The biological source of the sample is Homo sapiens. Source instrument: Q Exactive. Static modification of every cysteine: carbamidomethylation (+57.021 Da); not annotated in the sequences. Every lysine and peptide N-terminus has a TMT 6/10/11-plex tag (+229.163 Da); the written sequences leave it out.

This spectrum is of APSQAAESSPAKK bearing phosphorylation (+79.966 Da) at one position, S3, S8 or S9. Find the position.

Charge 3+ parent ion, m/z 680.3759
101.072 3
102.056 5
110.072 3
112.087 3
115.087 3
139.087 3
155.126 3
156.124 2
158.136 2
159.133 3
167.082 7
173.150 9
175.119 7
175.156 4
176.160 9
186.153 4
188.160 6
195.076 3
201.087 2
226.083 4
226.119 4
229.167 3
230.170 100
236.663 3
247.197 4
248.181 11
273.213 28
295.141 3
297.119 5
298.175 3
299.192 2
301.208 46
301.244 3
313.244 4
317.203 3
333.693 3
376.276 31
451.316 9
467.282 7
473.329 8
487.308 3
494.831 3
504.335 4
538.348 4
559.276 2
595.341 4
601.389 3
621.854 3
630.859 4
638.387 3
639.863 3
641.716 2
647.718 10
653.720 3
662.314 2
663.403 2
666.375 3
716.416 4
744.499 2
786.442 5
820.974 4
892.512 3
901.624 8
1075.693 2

The ion evidence from y6++ at 538.348, y8++ at 638.387 and y6+ at 1075.693 matches a modified S3 and not a modification on S8. y5++ at 494.831, y6++ at 538.348 and y8++ at 638.387 can be explained by S3 but not by S9. It sits on S3: APS(ph)QAAESSPAKK.

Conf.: very high, 99%
Explained peaks: y1+ 376.276, y4+ 901.624, y4++ 451.316, y5++ 494.831, y6+ 1075.693, y6++ 538.348, y8++ 638.387, b1+ 301.208, y12-H3PO4++ 820.974, b3-H3PO4+ 467.282, b4-H3PO4+ 595.341, b5-H3PO4+ 666.375, a1+ 273.213, precursor-H3PO4+++ 647.718, imm Q 101.072, imm E 102.056, cleaved tag 230.170